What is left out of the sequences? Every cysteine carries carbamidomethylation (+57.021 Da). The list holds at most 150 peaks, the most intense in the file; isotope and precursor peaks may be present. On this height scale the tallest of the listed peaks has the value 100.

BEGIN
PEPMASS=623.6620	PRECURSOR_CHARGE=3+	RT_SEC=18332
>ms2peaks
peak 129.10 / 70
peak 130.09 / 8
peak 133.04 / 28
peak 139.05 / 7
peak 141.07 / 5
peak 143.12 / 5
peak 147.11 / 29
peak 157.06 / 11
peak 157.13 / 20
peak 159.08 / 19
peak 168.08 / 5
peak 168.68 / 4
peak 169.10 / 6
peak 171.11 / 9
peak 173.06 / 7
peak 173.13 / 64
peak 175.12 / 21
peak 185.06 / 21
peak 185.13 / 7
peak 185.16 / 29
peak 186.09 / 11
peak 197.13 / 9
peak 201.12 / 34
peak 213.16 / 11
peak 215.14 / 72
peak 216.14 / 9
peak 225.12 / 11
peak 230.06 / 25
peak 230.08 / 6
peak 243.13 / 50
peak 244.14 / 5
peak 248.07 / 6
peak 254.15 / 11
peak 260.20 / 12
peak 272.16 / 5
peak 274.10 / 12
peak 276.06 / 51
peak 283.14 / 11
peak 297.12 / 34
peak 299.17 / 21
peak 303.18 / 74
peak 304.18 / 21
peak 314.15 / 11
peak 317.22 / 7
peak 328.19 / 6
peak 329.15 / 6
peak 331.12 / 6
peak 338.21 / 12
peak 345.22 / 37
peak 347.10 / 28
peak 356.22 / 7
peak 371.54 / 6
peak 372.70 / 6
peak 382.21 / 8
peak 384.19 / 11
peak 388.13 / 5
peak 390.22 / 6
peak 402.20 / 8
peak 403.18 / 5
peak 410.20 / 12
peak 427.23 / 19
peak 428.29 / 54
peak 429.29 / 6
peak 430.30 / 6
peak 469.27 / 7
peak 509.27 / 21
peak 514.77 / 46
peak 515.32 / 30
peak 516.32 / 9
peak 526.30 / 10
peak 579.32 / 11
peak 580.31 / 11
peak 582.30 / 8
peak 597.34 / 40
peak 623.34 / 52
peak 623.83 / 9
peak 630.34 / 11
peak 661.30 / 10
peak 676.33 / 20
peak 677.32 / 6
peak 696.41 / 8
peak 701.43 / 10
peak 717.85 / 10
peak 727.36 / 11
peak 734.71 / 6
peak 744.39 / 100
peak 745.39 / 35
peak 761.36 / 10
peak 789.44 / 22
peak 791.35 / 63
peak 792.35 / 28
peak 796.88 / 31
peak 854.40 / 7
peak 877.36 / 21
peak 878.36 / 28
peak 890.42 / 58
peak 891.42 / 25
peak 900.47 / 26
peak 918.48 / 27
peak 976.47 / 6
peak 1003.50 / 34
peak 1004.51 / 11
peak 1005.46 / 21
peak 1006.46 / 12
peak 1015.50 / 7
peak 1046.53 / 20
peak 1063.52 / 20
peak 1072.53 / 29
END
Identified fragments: 147.11 = y1 +K | 260.20 = y2 +L | 428.29 = y4 +PA | 515.32 = y5 +S | 630.34 = y6 +D | 744.39 = y7 +N | 900.47 = y9 +GV | 1015.50 = y10 +D | 1072.53 = y11 +G | 186.09 = b2 +QG | 314.15 = b3 +Q | 427.23 = b4 +I | 526.30 = b5 +V | 597.34 = b6 +A | 696.41 = b7 +V | 129.10 = y1-H2O | 130.09 = y1-NH3 | 727.36 = y7-NH3 | 168.08 = b2-H2O | 297.12 = b3-NH3 | 410.20 = b4-NH3 | 509.27 = b5-NH3 | 579.32 = b6-H2O | 580.31 = b6-NH3 | 230.08 = internal GDG | 254.15 = internal AVT-H2O | 272.16 = internal AVT | 274.10 = internal TGD | 299.17 = internal GQI | 329.15 = internal VND | 331.12 = internal TGDG | 429.29 = y4 iso1 | 516.32 = y5 iso1 | 745.39 = y7 iso1
Interpretation: QGQIVAVTGDGVNDSPALK
Match confidence: firm
PTMs: none
Chemical formula: C79H133N23O29
Theoretical neutral mass: 1867.9640 Da
Error: +0.1 ppm
Backbone bonds with an ion: 15 of 18
Source protein: Sodium/potassium-transporting ATPase subunit alpha (TRIADDRAFT_63163, B3RIH3)

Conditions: In terms of species, the sample is from Trichoplax sp. H2. The sample: material: whole animals. Cleaved with trypsin. Spectra were recorded on Q Exactive using HCD fragmentation.